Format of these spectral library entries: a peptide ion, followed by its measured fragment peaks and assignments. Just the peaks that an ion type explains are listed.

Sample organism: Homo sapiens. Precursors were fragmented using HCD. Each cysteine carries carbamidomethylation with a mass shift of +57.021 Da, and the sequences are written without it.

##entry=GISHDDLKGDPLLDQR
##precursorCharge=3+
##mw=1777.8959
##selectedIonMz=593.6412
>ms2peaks
303.177 = 999 = y2
741.425 = 704 = y6
143.118 = 599 = a2
110.071 = 290 = imm. H
519.747 = 245 = b10^2
856.460 = 237 = y7
175.119 = 227 = y1
531.291 = 219 = y4
371.217 = 200 = y6^2
171.112 = 179 = b2
644.374 = 174 = y5
225.098 = 154 = internal SH
913.473 = 139 = y8
738.341 = 118 = b7
418.202 = 106 = y3
How sure: high

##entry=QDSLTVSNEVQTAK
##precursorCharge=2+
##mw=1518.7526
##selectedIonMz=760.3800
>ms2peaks
876.440 = 999 = y8
1076.560 = 567 = y10
751.377 = 487 = p-H2O^2
975.510 = 436 = y9
244.093 = 383 = b2
331.126 = 242 = b3
313.114 = 234 = b3-H2O
1276.667 = 216 = y12
447.256 = 195 = y4
789.404 = 195 = y7
129.102 = 166 = y1-H2O
426.198 = 159 = b4-H2O
319.198 = 134 = y3
227.067 = 118 = b2-NH3
528.231 = 79 = b5-NH3
546.322 = 75 = y5
527.247 = 70 = b5-H2O
216.098 = 65 = a2
130.086 = 61 = y1-NH3
How sure: fairly high

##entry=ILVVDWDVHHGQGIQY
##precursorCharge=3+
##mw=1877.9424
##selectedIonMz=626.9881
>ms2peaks
199.181 = 999 = a2
227.175 = 717 = b2
292.129 = 325 = y2-H2O
182.081 = 296 = y1
293.111 = 233 = y2-NH3
826.894 = 209 = y14^2
136.076 = 184 = imm. Y
310.140 = 144 = y2
326.244 = 138 = b3
729.373 = 95 = b13^2 M+1
777.362 = 89 = y13^2
728.868 = 84 = b13^2
849.441 = 73 = b15^2
314.171 = 67 = internal VVD
939.439 = 66 = y8
727.830 = 60 = y12^2
785.409 = 57 = b14^2
818.381 = 53 = y14-NH3^2
1153.543 = 42 = y10
213.160 = 41 = internal LV
1038.512 = 40 = y9
How sure: high